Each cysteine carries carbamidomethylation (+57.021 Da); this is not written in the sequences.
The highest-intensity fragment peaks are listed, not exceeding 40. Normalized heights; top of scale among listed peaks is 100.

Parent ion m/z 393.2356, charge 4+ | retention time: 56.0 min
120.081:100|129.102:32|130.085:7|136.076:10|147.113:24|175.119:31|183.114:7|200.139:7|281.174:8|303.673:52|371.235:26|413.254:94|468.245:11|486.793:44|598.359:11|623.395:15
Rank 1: KELNLFANIRPVR
Estimated confidence: 0.90
Mods: none
Formula: C71H120N22O18
Error: -1.1 ppm
Intensity explained: 69%
Cleavages seen: 4 of 12
Source protein: 3-isopropylmalate dehydrogenase (leuB, Q8DTG3)
Protein positions: 94-106
Taxon: Streptococcus mutans
Precursor neutral mass: 1568.913 Da
Stretches of unproven order: K1-L3, N4-L5, A7-V12
Peak assignments: 175.119 = y(1) | 413.254 = y(7) 2+ | 486.793 = y(8) 2+ | 371.235 = b(3) | 598.359 = b(5) | 623.395 = y(5)-NH3 | 468.245 = b(4)-NH3 | 120.081 = immonium F

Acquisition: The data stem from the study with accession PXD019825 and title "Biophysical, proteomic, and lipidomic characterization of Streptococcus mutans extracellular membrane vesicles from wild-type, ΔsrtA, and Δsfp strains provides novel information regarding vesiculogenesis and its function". The sample derives from Streptococcus mutans serotype C. Sample details: material: cytoplasmic membrane; medium: Terleckyj defined medium; genotype: wild type. Protease used: trypsin. MS/MS acquired on Q Exactive HF.